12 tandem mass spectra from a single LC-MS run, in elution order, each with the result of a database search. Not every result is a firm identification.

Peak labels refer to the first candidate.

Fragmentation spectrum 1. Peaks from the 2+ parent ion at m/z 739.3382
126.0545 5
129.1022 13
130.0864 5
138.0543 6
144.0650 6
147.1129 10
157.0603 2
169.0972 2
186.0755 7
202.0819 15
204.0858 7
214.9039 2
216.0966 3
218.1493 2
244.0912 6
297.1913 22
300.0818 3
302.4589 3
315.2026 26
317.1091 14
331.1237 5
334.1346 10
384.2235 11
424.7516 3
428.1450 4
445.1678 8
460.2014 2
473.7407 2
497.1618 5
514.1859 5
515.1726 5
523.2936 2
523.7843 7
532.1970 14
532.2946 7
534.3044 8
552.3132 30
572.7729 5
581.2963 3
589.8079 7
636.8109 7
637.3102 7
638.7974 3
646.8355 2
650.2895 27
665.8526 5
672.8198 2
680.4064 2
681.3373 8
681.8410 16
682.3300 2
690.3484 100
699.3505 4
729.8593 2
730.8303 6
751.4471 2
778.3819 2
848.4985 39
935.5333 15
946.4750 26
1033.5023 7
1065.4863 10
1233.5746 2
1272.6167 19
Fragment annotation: 129.1022 y1-H2O, 130.0864 y1-NH3, 147.1129 y1, 169.0972 int PA, 202.0819 b2, 216.0966 int QS, 218.1493 y2, 244.0912 int DQ, 297.1913 y3-H2O, 300.0818 b3-NH3, 315.2026 y3, 317.1091 b3, 331.1237 int DQS, 384.2235 y4-H3PO4, 424.7516 y9-H3PO4²⁺, 428.1450 b4-NH3, 445.1678 b4, 473.7407 y9²⁺, 514.1859 b5-H2O, 515.1726 b5-NH3, 532.1970 b5, 532.2946 y11-H3PO4²⁺, 552.3132 y6-H3PO4, 572.7729 y11-NH3²⁺, 589.8079 y12-H3PO4²⁺, 638.7974 y12²⁺, 646.8355 y13-H3PO4²⁺, 650.2895 y6, 680.4064 y7-H3PO4, 690.3484 precursor-H3PO4²⁺, 730.8303 precursor-NH3²⁺, 751.4471 y8-H3PO4, 778.3819 y7, 848.4985 y9-H3PO4, 935.5333 y10-H3PO4, 946.4750 y9, 1033.5023 y10, 1065.4863 b11-H3PO4, 1233.5746 b13-H3PO4
Match: SNDQSPAKPAS(ph)PAK
Conf.: 0.99
Elemental formula: C58H97N18O25P
Bonds covered: 9 of 13
Protein's organism: Nasonia vitripennis

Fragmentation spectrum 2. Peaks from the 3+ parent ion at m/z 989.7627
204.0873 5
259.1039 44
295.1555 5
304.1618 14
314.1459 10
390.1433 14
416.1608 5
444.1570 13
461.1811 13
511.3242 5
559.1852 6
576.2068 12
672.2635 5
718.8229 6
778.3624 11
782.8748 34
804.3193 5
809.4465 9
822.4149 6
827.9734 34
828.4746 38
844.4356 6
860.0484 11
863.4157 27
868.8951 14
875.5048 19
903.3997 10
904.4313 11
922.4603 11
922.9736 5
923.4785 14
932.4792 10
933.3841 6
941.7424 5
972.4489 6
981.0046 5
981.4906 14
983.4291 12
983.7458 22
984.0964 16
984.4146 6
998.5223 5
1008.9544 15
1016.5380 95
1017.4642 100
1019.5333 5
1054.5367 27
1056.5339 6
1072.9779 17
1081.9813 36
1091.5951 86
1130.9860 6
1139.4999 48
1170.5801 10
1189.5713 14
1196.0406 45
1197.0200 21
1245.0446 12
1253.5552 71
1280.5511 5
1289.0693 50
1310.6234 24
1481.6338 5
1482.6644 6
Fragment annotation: 259.1039 b3, 295.1555 y4²⁺, 304.1618 y2, 390.1433 b4, 444.1570 b5-NH3, 461.1811 b5, 559.1852 b6-NH3, 576.2068 b6, 672.2635 b7-NH3, 718.8229 y12²⁺, 782.8748 y13²⁺, 804.3193 b8, 868.8951 y15²⁺, 903.3997 y24³⁺, 983.4291 precursor-H2O³⁺, 983.7458 precursor-NH3³⁺, 1008.9544 y18-NH3²⁺, 1017.4642 y18²⁺, 1072.9779 y19-H2O²⁺, 1081.9813 y19²⁺, 1130.9860 y20-NH3²⁺, 1139.4999 y20²⁺, 1196.0406 y21²⁺, 1245.0446 y22-NH3²⁺, 1253.5552 y22²⁺, 1280.5511 y23-NH3²⁺, 1289.0693 y23²⁺
Match: SGNMADLDEPAEGDKSNSQTSQDREER picked at isotope +1
Conf.: 0.90
Elemental formula: C114H184N38O53S
Bonds covered: 12 of 26
Protein's organism: Nasonia vitripennis

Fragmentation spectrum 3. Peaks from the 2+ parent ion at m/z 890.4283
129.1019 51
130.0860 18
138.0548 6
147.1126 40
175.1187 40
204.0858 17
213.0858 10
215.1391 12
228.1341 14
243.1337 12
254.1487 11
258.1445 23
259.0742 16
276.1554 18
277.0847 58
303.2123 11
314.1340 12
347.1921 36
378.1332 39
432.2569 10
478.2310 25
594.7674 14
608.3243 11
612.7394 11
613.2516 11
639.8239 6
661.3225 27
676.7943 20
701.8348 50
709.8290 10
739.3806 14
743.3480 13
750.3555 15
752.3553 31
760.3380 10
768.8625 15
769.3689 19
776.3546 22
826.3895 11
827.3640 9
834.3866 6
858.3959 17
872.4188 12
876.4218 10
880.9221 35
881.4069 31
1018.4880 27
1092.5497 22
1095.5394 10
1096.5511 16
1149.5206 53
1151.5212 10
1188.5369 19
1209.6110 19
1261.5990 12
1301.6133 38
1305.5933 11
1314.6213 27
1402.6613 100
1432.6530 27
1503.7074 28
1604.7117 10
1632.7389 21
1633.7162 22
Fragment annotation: 129.1019 y1-H2O, 130.0860 y1-NH3, 147.1126 y1, 215.1391 a2, 243.1337 b2, 258.1445 y2-H2O, 276.1554 y2, 347.1921 y3, 478.2310 y4, 594.7674 b10²⁺, 639.8239 y11²⁺, 743.3480 b13-H2O²⁺, 752.3553 b13²⁺, 768.8625 y13²⁺, 769.3689 y13²⁺ isotope, 880.9221 precursor-H2O²⁺, 881.4069 precursor-NH3²⁺, 1188.5369 b10, 1261.5990 y11-NH3, 1301.6133 b11, 1432.6530 b12, 1503.7074 b13, 1632.7389 b14
Match: IEEEEERTTALMAEK picked at isotope +1
Conf.: 0.99
Elemental formula: C73H123N19O30S
Bonds covered: 7 of 14

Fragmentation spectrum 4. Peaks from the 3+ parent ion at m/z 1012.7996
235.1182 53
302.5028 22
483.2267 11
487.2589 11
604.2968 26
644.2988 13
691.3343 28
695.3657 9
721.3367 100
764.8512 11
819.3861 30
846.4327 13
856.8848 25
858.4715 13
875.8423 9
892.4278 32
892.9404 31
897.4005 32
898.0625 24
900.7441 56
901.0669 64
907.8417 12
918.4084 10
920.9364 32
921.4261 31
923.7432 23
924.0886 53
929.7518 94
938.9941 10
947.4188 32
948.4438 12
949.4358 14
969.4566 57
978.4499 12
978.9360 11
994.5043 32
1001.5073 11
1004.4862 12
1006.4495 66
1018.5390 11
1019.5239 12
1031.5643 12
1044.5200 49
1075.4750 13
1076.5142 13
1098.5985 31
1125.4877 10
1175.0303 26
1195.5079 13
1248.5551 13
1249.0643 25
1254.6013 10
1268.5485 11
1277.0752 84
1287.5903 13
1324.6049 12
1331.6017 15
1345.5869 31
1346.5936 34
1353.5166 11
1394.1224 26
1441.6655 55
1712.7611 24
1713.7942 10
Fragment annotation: 235.1182 int PH, 483.2267 b4, 604.2968 y6, 644.2988 y12²⁺, 691.3343 y7, 721.3367 y14²⁺, 764.8512 y15²⁺, 819.3861 y8, 856.8848 y17²⁺, 897.4005 y25³⁺, 920.9364 y18²⁺, 929.7518 y26³⁺, 969.4566 y19-H2O²⁺, 978.4499 y19²⁺, 978.9360 b18-H2O²⁺, 1006.4495 precursor-H2O³⁺, 1175.0303 y22²⁺, 1195.5079 b10, 1248.5551 y23²⁺, 1249.0643 y23²⁺ isotope, 1268.5485 y24-NH3²⁺, 1277.0752 y24²⁺, 1287.5903 y12, 1345.5869 y25²⁺, 1394.1224 y26²⁺, 1441.6655 y14, 1712.7611 y17
Match: FTPHGFTYEDKPSSPGPENQQSPTSGSR picked at isotope +1
Conf.: 0.99
Elemental formula: C131H191N37O47
Bonds covered: 14 of 27

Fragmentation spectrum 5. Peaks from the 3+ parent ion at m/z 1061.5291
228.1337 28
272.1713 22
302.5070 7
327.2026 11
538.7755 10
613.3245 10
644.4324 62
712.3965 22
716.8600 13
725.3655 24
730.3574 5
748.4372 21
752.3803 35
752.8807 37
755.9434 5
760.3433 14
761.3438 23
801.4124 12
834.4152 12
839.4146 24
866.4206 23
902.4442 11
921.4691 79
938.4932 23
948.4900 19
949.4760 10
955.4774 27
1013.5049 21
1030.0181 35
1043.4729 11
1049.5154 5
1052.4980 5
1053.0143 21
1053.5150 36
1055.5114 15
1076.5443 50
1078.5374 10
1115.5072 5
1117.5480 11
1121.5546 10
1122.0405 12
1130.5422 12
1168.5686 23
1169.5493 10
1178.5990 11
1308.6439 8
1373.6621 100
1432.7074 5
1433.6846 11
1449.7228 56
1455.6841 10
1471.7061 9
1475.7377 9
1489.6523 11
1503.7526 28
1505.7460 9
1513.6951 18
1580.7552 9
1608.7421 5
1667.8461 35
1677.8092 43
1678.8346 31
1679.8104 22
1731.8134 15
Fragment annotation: 272.1713 y2, 538.7755 b9²⁺, 613.3245 b5, 716.8600 b13²⁺, 725.3655 y14²⁺, 752.3803 b14²⁺, 752.8807 b14²⁺ isotope, 839.4146 y16²⁺, 866.4206 b16²⁺, 921.4691 y8, 948.4900 b8, 949.4760 b18-H2O²⁺, 1053.0143 y21²⁺, 1053.5150 y21²⁺ isotope, 1076.5443 b9, 1121.5546 b22-H2O²⁺, 1122.0405 b22-NH3²⁺, 1130.5422 b22²⁺, 1178.5990 y11, 1432.7074 b13, 1449.7228 y14, 1503.7526 b14, 1580.7552 y15, 1677.8092 y16, 1731.8134 y17-NH3
Match: IEDRVPTHQPTTGAPMPSSGSIPMGQHVPR picked at isotope +2
Conf.: 0.90
Elemental formula: C135H218N42O43S2
Bonds covered: 10 of 29

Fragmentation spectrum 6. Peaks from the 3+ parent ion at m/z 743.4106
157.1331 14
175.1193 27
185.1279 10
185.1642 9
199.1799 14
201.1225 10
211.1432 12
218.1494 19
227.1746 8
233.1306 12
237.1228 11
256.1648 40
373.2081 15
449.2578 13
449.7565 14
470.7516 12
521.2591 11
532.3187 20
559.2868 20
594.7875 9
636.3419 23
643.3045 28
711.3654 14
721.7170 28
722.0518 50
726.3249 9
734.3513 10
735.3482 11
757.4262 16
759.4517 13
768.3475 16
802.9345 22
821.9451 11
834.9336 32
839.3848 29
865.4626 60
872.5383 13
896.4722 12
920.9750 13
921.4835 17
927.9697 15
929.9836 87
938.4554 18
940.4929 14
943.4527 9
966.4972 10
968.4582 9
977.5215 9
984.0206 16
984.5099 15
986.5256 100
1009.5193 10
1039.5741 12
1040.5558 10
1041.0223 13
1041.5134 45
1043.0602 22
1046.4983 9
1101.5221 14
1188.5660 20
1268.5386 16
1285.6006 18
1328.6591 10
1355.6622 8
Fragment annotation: 175.1193 y1, 256.1648 b3, 532.3187 y5, 757.4262 y14²⁺, 759.4517 y7, 821.9451 y15²⁺, 865.4626 y16²⁺, 872.5383 y8, 920.9750 y17-H2O²⁺, 921.4835 y17-H2O²⁺ isotope, 929.9836 y17²⁺, 977.5215 y18-H2O²⁺, 986.5256 y18²⁺, 1043.0602 y19²⁺, 1355.6622 b13
Match: AAILESEGIREADINIATGKR picked at isotope +1
Conf.: 0.99
Elemental formula: C94H163N29O33
Bonds covered: 10 of 20
Protein's organism: Nasonia vitripennis

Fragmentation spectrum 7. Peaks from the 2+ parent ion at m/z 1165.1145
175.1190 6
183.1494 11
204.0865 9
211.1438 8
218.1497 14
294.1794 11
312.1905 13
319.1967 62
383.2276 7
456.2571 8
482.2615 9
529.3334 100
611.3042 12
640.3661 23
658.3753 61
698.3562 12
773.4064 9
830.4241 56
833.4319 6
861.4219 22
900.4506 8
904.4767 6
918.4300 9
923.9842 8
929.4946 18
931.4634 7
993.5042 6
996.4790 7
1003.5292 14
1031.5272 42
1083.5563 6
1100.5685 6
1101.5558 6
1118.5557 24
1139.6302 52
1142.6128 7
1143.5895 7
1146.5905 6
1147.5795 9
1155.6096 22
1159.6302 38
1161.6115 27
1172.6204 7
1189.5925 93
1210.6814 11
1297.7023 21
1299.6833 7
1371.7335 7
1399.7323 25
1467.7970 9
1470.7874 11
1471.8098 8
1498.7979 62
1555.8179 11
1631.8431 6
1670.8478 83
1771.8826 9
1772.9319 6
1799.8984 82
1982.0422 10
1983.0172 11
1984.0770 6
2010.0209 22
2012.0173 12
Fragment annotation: 183.1494 int PL-CO, 211.1438 int PL, 218.1497 y2, 294.1794 int PIT-H2O, 312.1905 int PIT, 319.1967 y3, 383.2276 int PITA, 456.2571 b4, 482.2615 int PLVGD, 529.3334 y5, 611.3042 int PLVGDE, 640.3661 y6-H2O, 658.3753 y6, 698.3562 b6, 773.4064 y7, 830.4241 y8, 861.4219 b7, 900.4506 b17²⁺, 929.4946 y9, 1003.5292 a9, 1031.5272 b9, 1118.5557 b10, 1139.6302 y11, 1155.6096 precursor-H2O²⁺, 1189.5925 b11, 1297.7023 y13, 1371.7335 a13, 1399.7323 b13, 1467.7970 y15, 1498.7979 b14, 1555.8179 b15, 1670.8478 b16, 1799.8984 b17, 1982.0422 a19, 2010.0209 b19
Match: VRAENQYGISAPLVGDEPITAK picked at isotope +1
Conf.: 0.99
Elemental formula: C102H166N28O34
Bonds covered: 13 of 21

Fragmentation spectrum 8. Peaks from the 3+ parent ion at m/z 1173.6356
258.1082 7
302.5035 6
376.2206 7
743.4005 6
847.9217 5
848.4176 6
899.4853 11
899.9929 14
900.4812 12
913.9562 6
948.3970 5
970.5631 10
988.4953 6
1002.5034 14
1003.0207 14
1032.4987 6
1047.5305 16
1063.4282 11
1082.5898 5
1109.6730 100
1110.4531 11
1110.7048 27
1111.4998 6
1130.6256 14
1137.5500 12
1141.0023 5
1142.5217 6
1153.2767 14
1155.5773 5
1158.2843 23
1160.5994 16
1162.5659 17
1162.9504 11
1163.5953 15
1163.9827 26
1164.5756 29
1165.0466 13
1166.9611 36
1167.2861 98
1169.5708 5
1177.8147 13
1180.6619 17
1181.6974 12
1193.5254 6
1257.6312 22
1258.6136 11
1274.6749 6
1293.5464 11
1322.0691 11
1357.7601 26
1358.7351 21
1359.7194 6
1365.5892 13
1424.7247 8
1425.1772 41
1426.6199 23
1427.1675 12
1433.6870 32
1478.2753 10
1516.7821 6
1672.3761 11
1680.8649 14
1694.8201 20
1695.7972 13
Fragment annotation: 847.9217 y16-NH3²⁺, 848.4176 y7, 970.5631 b8, 1032.4987 y9, 1130.6256 b21²⁺, 1160.5994 y22-NH3²⁺, 1166.9611 precursor-H2O³⁺, 1167.2861 precursor-NH3³⁺, 1180.6619 b10, 1257.6312 y11, 1672.3761 y31-NH3²⁺, 1680.8649 y31²⁺, 1694.8201 y16-NH3
Match: RPIYIAQQPIPTINSLPSGGRPQPSPSTPQYR picked at isotope +2
Conf.: 0.30
Next best: RPIYIAQQPIPTINSLPSGGRPQ(deam)PSPSTPQYR picked at isotope +1 0.25

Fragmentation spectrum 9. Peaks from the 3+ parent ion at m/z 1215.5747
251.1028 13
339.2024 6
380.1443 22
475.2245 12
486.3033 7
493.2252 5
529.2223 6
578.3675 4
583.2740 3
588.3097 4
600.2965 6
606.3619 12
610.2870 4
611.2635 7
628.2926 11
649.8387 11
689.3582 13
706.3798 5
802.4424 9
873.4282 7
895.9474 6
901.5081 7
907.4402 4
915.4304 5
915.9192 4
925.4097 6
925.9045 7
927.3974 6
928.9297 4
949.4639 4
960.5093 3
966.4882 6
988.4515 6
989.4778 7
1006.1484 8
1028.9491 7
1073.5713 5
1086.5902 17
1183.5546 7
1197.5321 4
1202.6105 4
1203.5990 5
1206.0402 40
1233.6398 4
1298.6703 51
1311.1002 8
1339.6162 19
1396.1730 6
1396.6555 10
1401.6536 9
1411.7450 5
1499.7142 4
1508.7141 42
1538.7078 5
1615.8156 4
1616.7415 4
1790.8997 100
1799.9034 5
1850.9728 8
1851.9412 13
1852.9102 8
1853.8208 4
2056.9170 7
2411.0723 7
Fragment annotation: 339.2024 int PQL, 486.3033 y4, 529.2223 b5, 600.2965 a6, 606.3619 int PQLGPI, 610.2870 b6-H2O, 611.2635 b6-NH3, 628.2926 b6, 873.4282 y7, 915.9192 y15²⁺, 949.4639 b9-NH3, 966.4882 b9, 988.4515 y8, 1028.9491 y17²⁺, 1197.5321 y20-NH3²⁺, 1206.0402 y20²⁺, 1233.6398 b12, 1311.1002 y22²⁺, 1339.6162 y23²⁺, 1396.1730 y24²⁺, 1401.6536 y12, 1499.7142 y26-H2O²⁺, 1508.7141 y26²⁺, 1538.7078 y13, 2056.9170 y17, 2411.0723 y20
Match: GNIEDVPQLGPIPQEPEEYHGIQDDEEEPITR picked at isotope +1
Conf.: 0.90
Elemental formula: C157H239N41O59
Bonds covered: 13 of 31
Protein's organism: Nasonia vitripennis

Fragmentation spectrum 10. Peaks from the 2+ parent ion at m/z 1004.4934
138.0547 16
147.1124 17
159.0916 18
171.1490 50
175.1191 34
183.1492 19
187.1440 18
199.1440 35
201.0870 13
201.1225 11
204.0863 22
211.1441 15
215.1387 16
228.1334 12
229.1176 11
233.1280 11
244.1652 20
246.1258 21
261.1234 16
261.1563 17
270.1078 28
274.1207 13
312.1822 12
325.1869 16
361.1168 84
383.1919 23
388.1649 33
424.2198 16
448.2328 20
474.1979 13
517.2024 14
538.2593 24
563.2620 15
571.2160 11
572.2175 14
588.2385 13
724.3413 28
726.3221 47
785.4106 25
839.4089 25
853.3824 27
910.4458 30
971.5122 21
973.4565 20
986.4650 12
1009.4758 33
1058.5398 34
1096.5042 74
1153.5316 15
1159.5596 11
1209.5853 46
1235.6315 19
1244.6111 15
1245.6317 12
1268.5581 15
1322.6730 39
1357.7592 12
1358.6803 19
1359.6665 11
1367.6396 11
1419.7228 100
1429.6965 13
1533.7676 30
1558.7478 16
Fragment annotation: 147.1124 y1, 159.0916 W immonium, 183.1492 int PI-CO, 201.0870 b2, 201.1225 int IS, 211.1441 int PI, 228.1334 int IN, 229.1176 int VE, 246.1258 int C(cam)I-CO, 261.1563 y3, 274.1207 int C(cam)I, 325.1869 int INP, 361.1168 b3, 388.1649 int C(cam)IN, 424.2198 y4, 474.1979 b4, 538.2593 y5, 571.2160 b5-NH3, 572.2175 b5-NH3 isotope, 588.2385 b5, 724.3413 y6, 853.3824 y7, 1009.4758 y9, 1096.5042 y10, 1209.5853 y11, 1322.6730 y12, 1419.7228 y13, 1533.7676 y14
Match: AEC(cam)INPIISGVEWNYGGK picked at isotope +1
Conf.: 0.99
Elemental formula: C89H135N23O28S
Bonds covered: 14 of 17
Protein's organism: Nasonia vitripennis

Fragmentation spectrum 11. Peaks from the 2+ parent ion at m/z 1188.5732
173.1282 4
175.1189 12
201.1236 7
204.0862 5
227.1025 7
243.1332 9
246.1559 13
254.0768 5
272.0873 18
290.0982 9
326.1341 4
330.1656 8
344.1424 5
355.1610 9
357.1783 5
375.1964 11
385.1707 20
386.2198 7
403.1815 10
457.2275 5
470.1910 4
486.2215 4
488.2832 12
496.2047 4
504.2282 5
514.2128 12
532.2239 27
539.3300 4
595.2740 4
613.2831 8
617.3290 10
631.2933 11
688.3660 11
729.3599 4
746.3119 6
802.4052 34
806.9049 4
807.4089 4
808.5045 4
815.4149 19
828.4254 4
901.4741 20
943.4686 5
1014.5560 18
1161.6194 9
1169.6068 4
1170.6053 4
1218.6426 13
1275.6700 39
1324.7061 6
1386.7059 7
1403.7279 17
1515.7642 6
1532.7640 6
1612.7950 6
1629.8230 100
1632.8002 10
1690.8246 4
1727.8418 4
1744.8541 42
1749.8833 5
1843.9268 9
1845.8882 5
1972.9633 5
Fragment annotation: 173.1282 int SL-CO, 175.1189 y1, 201.1236 int SL, 227.1025 int PE, 243.1332 int LE, 246.1559 y2, 272.0873 b3-H2O, 290.0982 b3, 326.1341 int EVD-H2O, 330.1656 int SLE, 344.1424 int EVD, 355.1610 int PEQ, 375.1964 y3, 385.1707 b4-H2O, 403.1815 b4, 457.2275 int LEVD, 470.1910 int DPEQ, 488.2832 y4, 504.2282 a5, 514.2128 b5-H2O, 532.2239 b5, 613.2831 b6-H2O, 617.3290 y5, 631.2933 b6, 688.3660 y6, 802.4052 y7, 806.9049 y15-NH3²⁺, 807.4089 y15-NH3²⁺ isotope, 815.4149 y15²⁺, 901.4741 y8, 1014.5560 y9, 1161.6194 y10, 1218.6426 y11, 1275.6700 y12, 1386.7059 y13-NH3, 1403.7279 y13, 1532.7640 y14, 1612.7950 y15-NH3, 1629.8230 y15, 1744.8541 y16, 1843.9268 y17, 1972.9633 y18
Match: DSSLEVDPEQGGFLVNAELEAR picked at isotope +1
Conf.: 0.99
Elemental formula: C101H159N27O39
Bonds covered: 19 of 21

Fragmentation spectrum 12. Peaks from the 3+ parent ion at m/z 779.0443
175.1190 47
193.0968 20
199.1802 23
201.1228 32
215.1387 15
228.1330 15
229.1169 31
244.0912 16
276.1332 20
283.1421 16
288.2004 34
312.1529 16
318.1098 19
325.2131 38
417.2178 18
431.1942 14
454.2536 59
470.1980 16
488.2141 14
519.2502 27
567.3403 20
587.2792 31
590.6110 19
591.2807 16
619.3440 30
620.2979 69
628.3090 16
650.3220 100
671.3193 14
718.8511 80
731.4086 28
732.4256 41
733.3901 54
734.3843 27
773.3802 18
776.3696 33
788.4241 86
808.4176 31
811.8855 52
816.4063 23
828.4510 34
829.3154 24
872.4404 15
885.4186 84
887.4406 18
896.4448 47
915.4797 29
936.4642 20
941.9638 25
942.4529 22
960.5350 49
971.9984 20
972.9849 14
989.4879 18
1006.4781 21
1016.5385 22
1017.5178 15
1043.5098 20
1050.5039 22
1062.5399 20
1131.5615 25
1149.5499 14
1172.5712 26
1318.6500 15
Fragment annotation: 175.1190 y1, 276.1332 int GFA, 288.2004 y2, 312.1529 int VPD, 488.2141 b5-H2O, 587.2792 b6-H2O, 650.3220 y11-H2O²⁺, 731.4086 y6, 788.4241 y7, 1016.5385 y9, 1131.5615 y10
Match: EGFATVPDVTWDDIGSLQDIR picked at isotope +1
Conf.: 0.90
Elemental formula: C103H156N26O36
Bonds covered: 6 of 20

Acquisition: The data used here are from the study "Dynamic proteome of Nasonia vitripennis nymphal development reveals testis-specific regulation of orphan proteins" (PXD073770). The material is from Nasonia vitripennis. Proteolysis was carried out with trypsin. The instrument used was Q Exactive HF.